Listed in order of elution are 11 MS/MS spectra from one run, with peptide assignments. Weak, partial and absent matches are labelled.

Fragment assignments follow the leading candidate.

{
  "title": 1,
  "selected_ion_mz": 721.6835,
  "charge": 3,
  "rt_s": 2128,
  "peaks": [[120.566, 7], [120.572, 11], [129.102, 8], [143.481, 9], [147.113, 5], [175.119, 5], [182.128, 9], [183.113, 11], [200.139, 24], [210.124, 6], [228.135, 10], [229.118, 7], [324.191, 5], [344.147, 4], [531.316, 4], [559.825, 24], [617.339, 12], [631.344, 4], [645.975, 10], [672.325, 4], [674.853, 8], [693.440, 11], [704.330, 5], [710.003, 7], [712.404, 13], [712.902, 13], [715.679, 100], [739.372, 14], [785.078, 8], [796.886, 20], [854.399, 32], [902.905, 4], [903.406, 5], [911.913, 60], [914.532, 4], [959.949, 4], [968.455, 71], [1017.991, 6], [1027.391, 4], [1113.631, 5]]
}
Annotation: nothing assigned
Best match: not identified

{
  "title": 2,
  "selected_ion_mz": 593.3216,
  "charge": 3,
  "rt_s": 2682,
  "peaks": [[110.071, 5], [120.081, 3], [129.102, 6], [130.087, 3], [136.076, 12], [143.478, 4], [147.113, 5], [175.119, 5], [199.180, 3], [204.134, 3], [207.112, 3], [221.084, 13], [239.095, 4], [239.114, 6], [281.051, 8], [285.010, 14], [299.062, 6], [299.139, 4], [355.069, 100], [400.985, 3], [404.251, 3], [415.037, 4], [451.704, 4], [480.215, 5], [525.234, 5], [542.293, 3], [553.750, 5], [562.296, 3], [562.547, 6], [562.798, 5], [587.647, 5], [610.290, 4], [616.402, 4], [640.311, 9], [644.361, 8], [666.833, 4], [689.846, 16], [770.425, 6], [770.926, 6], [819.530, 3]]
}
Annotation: 147.113 is y1 | 819.530 is y7 | 770.425 is y12^2 | 239.114 is b2 | 480.215 is b7^2 | 553.750 is b8^2 | 610.290 is b9^2 | 666.833 is b10^2 | 129.102 is y1-H2O | 130.087 is y1-NH3 | 587.647 is parent-NH3^3 | 110.071 is Imm-H | 120.081 is Imm-F | 770.926 is y12^2 M+1
Best match: THFHH[Carbamidomethyl]NQFIIVSLK (very low, 20%) or THFH[Carbamidomethyl]HNQFIIVSLK (very low, 20%)

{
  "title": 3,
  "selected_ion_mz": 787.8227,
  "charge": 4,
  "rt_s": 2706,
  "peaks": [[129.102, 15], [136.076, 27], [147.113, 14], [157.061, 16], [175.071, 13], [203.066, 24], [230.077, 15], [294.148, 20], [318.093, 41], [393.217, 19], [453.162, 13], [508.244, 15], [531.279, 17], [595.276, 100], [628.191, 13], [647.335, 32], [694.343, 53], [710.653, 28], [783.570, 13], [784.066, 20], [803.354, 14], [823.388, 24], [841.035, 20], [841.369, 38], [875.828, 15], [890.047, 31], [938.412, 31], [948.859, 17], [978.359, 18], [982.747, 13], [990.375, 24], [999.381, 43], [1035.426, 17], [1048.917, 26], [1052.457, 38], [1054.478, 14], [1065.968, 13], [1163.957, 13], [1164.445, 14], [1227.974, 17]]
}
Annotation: 147.113 is y1 | 294.148 is y2 | 393.217 is y3 | 508.244 is y4 | 595.276 is y5 | 694.343 is y6 | 823.388 is y7 | 938.412 is y8 | 1052.457 is y9 | 890.047 is y23^3 | 982.747 is y25^3 | 203.066 is b2 | 318.093 is b3 | 948.859 is b16^2 | 999.381 is b17^2 | 1048.917 is b18^2 | 1227.974 is b21^2 | 129.102 is y1-H2O | 531.279 is y5-CH4SO | 1035.426 is y9-NH3 | 990.375 is b17-H2O^2 | 175.071 is a2 | 783.570 is parent-NH3^4 | 230.077 is ND internal | 136.076 is Imm-Y
Best match: SDDYMNNYPGDRPADFTVNDEVSDVM[Oxidation]K with a potassium ion in place of a proton (+37.956 Da) (unlocalised) (fairly high, 90%)

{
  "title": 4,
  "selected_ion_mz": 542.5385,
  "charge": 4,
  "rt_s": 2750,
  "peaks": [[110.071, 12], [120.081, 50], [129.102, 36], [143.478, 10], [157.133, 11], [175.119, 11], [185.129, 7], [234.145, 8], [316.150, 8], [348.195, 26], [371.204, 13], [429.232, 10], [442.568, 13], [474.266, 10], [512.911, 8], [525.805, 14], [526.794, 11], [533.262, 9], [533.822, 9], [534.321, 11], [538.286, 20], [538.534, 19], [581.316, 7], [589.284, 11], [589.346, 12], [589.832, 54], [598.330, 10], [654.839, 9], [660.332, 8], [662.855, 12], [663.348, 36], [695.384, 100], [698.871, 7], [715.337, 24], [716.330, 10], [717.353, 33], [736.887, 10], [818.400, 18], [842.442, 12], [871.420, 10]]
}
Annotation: 234.145 is y2 | 371.204 is y3 | 598.330 is y5 | 695.384 is y6 | 348.195 is y6^2 | 871.420 is y15^2 | 525.805 is b10^2 | 589.832 is b11^2 | 663.348 is b12^2 | 442.568 is b12^3 | 736.887 is b13^2 | 129.102 is y1-H2O | 654.839 is b12-NH3^2 | 538.286 is parent-NH3^4 | 157.133 is LA-CO internal | 185.129 is LA internal | 110.071 is Imm-H | 120.081 is Imm-F | 538.534 is parent-NH3^4 M+1
Best match: KLALTASHIN[Deamidated]QM[Oxidation]FPNIHSK (medium, 70%) or KLALTASHINQ[Deamidated]M[Oxidation]FPNIHSK (very low, 10%)

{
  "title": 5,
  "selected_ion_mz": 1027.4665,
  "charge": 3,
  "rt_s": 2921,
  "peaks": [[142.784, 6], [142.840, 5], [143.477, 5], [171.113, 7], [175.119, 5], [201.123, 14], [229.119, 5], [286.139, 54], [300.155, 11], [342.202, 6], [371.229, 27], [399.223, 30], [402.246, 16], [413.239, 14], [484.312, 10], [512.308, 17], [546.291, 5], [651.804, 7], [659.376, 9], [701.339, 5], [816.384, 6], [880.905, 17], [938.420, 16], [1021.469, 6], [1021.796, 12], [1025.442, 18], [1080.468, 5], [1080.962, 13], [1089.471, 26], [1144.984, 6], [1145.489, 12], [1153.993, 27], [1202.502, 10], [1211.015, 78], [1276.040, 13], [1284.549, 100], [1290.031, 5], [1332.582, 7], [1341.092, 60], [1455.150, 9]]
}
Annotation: 175.119 is y1 | 402.246 is y3 | 651.804 is y10^2 | 701.339 is y11^2 | 816.384 is y13^2 | 880.905 is y14^2 | 938.420 is y15^2 | 1021.469 is parent-H2O^3 | 1021.796 is parent-NH3^3
Best match: [Dimethyl]-VADILFNEQM[Oxidation]DETEVEERNEQDVQR (low, 40%)

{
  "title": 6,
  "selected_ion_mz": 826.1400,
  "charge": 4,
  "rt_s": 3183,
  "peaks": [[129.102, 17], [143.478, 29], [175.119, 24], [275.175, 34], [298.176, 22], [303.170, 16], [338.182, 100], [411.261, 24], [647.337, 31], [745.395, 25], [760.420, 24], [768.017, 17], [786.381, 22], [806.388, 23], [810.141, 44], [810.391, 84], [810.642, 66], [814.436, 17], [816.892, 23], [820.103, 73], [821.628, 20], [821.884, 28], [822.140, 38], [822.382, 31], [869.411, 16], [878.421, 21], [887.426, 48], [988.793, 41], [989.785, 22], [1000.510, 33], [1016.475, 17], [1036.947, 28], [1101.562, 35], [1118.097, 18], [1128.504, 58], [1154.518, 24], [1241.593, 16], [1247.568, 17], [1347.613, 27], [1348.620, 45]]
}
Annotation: nothing assigned
Best match: no reliable match

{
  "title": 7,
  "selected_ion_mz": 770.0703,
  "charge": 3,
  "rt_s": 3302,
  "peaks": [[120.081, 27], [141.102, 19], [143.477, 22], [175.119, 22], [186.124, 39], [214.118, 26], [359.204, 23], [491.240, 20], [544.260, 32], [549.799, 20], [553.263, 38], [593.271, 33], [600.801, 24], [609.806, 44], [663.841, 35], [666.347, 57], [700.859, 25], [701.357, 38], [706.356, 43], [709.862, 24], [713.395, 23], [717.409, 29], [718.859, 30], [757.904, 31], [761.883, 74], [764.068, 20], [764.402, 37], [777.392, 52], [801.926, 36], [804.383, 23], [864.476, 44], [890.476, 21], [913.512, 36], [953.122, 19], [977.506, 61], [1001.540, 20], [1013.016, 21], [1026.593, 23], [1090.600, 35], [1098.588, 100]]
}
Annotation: 175.119 is y1 | 359.204 is y3 | 593.271 is y5 | 706.356 is y6 | 777.392 is y7 | 890.476 is y8 | 977.506 is y9 | 1090.600 is y10 | 553.263 is b9^2 | 609.806 is b10^2 | 666.347 is b11^2 | 709.862 is b12^2 | 801.926 is b14^2 | 713.395 is y7-CH4SO | 913.512 is y9-CH4SO | 1026.593 is y10-CH4SO | 544.260 is b9-H2O^2 | 600.801 is b10-H2O^2 | 700.859 is b12-H2O^2 | 701.357 is b12-NH3^2 | 764.068 is parent-H2O^3 | 764.402 is parent-H2O^3 M+1
Best match: K[Carboxymethyl]VHINGC[Carbamidomethyl]HTLLSLALSM[Oxidation]PSR (very low, 35%)

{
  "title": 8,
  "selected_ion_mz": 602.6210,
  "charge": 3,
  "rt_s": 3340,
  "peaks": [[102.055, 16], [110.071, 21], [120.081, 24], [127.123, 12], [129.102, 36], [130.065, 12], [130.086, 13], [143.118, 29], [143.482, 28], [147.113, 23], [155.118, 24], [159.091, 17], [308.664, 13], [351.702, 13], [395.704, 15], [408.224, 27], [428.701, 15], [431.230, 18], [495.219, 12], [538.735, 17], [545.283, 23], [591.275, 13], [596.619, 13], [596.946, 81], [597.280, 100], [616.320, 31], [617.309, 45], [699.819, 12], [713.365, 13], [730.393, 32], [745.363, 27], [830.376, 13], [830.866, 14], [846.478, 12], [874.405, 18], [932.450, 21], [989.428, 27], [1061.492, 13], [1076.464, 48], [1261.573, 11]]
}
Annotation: 147.113 is y1 | 408.224 is y3 | 545.283 is y4 | 616.320 is y5 | 308.664 is y5^2 | 745.363 is y6 | 874.405 is y7 | 989.428 is y8 | 495.219 is y8^2 | 1076.464 is y9 | 538.735 is y9^2 | 155.118 is b1 | 431.230 is b3 | 617.309 is b4 | 730.393 is b5 | 932.450 is b7 | 1061.492 is b8 | 1261.573 is b10 | 699.819 is b11^2 | 830.376 is b13^2 | 129.102 is y1-H2O | 130.086 is y1-NH3 | 428.701 is y7-H2O^2 | 713.365 is b5-NH3 | 127.123 is a1 | 596.619 is parent-H2O^3 | 596.946 is parent-NH3^3 | 102.055 is Imm-E | 110.071 is Imm-H | 120.081 is Imm-F | 159.091 is Imm-W | 597.280 is parent-NH3^3 M+1
Best match: [Delta:H(2)C(2)]-KFEWLSDEEAHFNK (fairly high, 90%)
Share of listed intensity explained: 86%; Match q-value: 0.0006

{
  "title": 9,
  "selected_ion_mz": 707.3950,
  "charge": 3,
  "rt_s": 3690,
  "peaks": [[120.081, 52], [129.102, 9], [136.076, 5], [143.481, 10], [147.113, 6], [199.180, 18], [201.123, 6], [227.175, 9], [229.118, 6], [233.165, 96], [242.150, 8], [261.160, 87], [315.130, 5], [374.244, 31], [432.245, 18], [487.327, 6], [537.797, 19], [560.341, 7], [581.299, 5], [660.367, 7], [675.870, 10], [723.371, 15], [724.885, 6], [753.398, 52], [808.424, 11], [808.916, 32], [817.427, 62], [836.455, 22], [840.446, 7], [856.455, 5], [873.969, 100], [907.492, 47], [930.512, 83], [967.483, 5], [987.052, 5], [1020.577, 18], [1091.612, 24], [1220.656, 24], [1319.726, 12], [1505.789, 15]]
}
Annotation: 147.113 is y1 | 432.245 is y4 | 560.341 is y5 | 723.371 is y6 | 836.455 is y7 | 907.492 is y8 | 1020.577 is y9 | 1091.612 is y10 | 1220.656 is y11 | 1319.726 is y12 | 660.367 is y12^2 | 724.885 is y13^2 | 1505.789 is y14 | 753.398 is y14^2 | 817.427 is y15^2 | 873.969 is y16^2 | 930.512 is y17^2 | 987.052 is y18^2 | 261.160 is b2 | 374.244 is b3 | 487.327 is b4 | 129.102 is y1-H2O | 537.797 is y10-NH3^2 | 808.424 is y15-H2O^2 | 808.916 is y15-NH3^2 | 233.165 is a2 | 199.180 is LI-CO internal | 201.123 is EV-CO internal | 227.175 is LI internal | 229.118 is EV internal | 242.150 is LQ internal | 315.130 is QGE internal | 120.081 is Imm-F
Best match: FLILQGEVEAIALM[Dioxidation]KPTSK (fairly high, 90%)
Share of listed intensity explained: 95%; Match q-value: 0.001

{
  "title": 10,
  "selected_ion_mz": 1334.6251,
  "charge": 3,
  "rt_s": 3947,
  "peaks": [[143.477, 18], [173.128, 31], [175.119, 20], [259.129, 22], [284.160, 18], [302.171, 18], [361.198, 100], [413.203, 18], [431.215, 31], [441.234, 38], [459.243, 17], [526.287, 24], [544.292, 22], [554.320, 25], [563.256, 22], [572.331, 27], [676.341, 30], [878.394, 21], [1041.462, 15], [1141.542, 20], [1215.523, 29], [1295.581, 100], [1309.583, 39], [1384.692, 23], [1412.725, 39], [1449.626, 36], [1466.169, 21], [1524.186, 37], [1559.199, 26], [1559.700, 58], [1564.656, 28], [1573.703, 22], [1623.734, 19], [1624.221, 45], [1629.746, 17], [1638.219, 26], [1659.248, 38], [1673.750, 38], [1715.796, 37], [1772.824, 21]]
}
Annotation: nothing assigned
Best match: unassigned

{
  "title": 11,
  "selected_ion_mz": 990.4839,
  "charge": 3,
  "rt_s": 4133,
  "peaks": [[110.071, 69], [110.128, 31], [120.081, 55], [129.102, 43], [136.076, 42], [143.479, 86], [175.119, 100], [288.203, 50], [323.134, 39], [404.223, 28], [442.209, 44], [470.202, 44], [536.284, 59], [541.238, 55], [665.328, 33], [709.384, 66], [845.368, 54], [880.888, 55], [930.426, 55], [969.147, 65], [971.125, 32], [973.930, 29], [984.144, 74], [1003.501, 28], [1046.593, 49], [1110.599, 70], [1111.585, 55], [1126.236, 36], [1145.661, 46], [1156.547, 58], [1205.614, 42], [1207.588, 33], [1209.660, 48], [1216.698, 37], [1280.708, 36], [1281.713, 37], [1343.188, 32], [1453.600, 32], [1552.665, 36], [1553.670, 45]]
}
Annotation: nothing assigned
Best match: none found

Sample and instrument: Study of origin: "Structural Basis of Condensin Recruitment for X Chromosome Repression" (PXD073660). Taxonomy: Caenorhabditis elegans. The study asks how the C. elegans dosage compensation condensin IDC is recruited to the X chromosomes and identifies SDC-3 as an adaptor binding the DPY-27 elbow. Purified recombinant condensin IDC subcomplexes and SDC-3 fragments were cross-linked with BS3 and analysed by cross-linking mass spectrometry to support cryo-EM structural modelling. Experimental condition: treatment: BS3 cross-linking; dose: 0.5 mM BS3; extract: in-gel trypsin digest of cross-linked bands. Enzyme: trypsin. MS/MS acquired on Orbitrap Ascend.